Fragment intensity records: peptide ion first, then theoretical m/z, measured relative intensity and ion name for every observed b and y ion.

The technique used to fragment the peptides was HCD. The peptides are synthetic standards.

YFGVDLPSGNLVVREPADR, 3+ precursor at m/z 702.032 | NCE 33
175.119 27 y1
311.139 17 b2
368.160 28 b3
458.236 12 y4
613.336 4 y11 2+
656.852 5 y12 2+
705.378 100 y13 2+
761.920 52 y14 2+
819.434 56 y15 2+
868.968 10 y16 2+
879.425 4 b8
897.479 76 y17 2+
971.013 7 y18 2+

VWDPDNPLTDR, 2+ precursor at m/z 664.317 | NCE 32
175.119 13 y1
286.155 29 b2
290.146 3 y2
301.169 1 y5 2+
358.190 1 y6 2+
391.194 5 y3
401.182 16 b3
464.230 22 y8 2+
498.235 1 b4
521.744 3 y9 2+
601.330 23 y5
613.262 1 b5
614.783 1 y10 2+
715.373 30 y6
727.305 1 b6
824.357 1 b7
830.400 8 y7
927.453 100 y8
1042.480 43 y9
1228.559 3 y10

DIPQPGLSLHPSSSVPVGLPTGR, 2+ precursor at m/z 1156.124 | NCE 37
175.119 4 y1
229.118 3 b2
326.171 2 b3
430.241 21 y4
543.325 1 y5
600.346 6 y6
695.875 5 y14 2+
796.468 29 y8
895.536 4 y9
929.513 26 y19 2+
982.568 4 y10
1042.068 8 y21 2+
1058.563 2 b10
1069.600 4 y11
1155.616 3 b11
1156.632 11 y12
1253.685 100 y13
1390.744 19 y14
1503.828 6 y15
1590.860 7 y16
1858.018 5 y19

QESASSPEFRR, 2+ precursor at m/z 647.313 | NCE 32
175.119 69 y1
258.108 28 b2
478.288 13 y3
518.762 100 y9 2+
704.384 9 y5
878.448 9 y7
1036.517 12 y9

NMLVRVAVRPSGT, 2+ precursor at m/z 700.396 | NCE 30
120.066 7 y1
246.091 39 b2
357.210 4 b6 2+
359.175 45 b3
361.172 56 y4
458.243 10 b4
517.273 17 y5
520.313 100 b9 2+
521.312 5 y10 2+
577.854 11 y11 2+
612.356 9 b11 2+
614.344 14 b5
616.341 14 y6
640.866 17 b12 2+
643.374 4 y12 2+
687.378 30 y7
713.413 14 b6
784.450 7 b7
786.447 31 y8
883.518 16 b8
1041.616 5 y10

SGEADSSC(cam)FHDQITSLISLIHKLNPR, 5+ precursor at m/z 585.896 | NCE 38
145.061 40 b2
175.119 14 y1
272.172 23 y2
274.103 52 b3
314.200 16 y5 2+
345.140 13 b4
382.730 70 y6 2+
386.215 18 y3
439.272 26 y7 2+
460.167 14 b5
495.814 15 y8 2+
499.299 53 y4
539.330 80 y9 2+
595.872 57 y10 2+
627.394 72 y5
652.414 10 y11 2+
661.241 12 b12 2+
695.930 24 y12 2+
746.454 10 y13 2+
764.453 100 y6
877.537 35 y7
990.621 10 y8
1077.653 27 y9
1190.737 6 y10
1303.821 4 y11

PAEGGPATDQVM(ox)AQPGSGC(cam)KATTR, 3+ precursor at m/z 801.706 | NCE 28
169.097 25 b2
298.140 20 b3
355.161 9 b4
412.183 13 b5
517.756 58 y10 2+
580.273 10 b7
617.304 8 y12 2+
681.320 9 b8
690.822 8 y13 2+
796.347 45 b9
804.385 9 y15 2+
861.898 10 y16 2+
912.422 13 y17 2+
924.406 9 b10
996.467 27 y19 2+
1023.474 15 b11
1024.978 15 y20 2+
1034.505 100 y10
1053.489 27 y21 2+
1118.010 31 y22 2+
1153.529 13 y23 2+
1233.600 8 y12
1369.605 10 b14

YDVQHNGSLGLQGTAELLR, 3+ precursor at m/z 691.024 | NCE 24
175.119 7 y1
279.098 7 b2
288.203 5 y2
401.287 6 y3
444.251 16 y8 2+
451.194 2 b8 2+
500.793 4 y9 2+
507.736 4 b9 2+
529.304 2 y10 2+
530.330 10 y4
536.246 14 b10 2+
592.788 13 b11 2+
601.367 19 y5
643.283 2 b5
656.818 17 b12 2+
702.414 17 y6
735.852 3 b14 2+
759.436 100 y7
783.423 3 y15 2+
814.348 3 b7
835.892 2 b16 2+
887.495 52 y8
896.987 2 y17 2+
901.380 10 b8
954.500 4 y18 2+
1000.579 3 y9
1014.464 13 b9
1057.600 11 y10
1071.485 41 b10
1184.569 24 b11
1312.628 3 b12

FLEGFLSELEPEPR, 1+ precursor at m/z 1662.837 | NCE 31
175.119 7 y1
272.172 100 y2
447.224 3 b4
498.267 82 y4
594.292 5 b5
627.310 5 y5
707.376 5 b6
740.394 23 y6
794.408 2 b7
869.436 4 y7
923.451 5 b8
956.468 4 y8
1036.535 5 b9
1069.552 3 y9
1165.578 6 b10
1273.642 33 y11
1402.685 3 y12

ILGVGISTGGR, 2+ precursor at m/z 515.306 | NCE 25
227.175 37 b2
284.197 23 b3
289.162 2 y3
324.177 1 y7 2+
373.711 1 y8 2+
383.265 12 b4
390.210 4 y4
402.222 5 y9 2+
440.287 6 b5
458.764 11 y10 2+
477.242 23 y5
553.371 4 b6
590.326 9 y6
647.347 70 y7
746.416 10 y8
803.437 100 y9
916.521 11 y10